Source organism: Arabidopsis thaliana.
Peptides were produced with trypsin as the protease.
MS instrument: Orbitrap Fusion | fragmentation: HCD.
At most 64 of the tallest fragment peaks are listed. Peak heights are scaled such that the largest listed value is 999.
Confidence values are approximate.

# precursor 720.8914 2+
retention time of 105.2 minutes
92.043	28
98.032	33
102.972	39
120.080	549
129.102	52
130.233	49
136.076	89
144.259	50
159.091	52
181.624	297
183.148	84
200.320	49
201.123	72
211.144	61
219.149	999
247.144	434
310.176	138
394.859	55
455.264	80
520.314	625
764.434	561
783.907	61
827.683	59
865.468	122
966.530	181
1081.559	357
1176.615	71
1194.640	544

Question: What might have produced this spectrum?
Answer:
#1 FVLDTTPFPLYK (near certain, 99%)

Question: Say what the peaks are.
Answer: imm(F) (120.080), y1-H2O (129.102), imm(Y) (136.076), PL-CO internal (183.148), PL internal (211.144), a2 (219.149), b2 (247.144), y2 (310.176), PFPL internal (455.264), y4 (520.314), y6 (764.434), y8 (966.530), y9 (1081.559), y10 (1194.640)

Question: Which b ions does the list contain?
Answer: b2.

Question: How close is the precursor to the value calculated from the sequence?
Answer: Calculated m/z: 720.8923; error: -1.3 ppm.

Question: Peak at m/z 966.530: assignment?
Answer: You are looking at y8 at m/z 966.530, which corresponds to the last 8 residues (TTPFPLYK), charge 1+.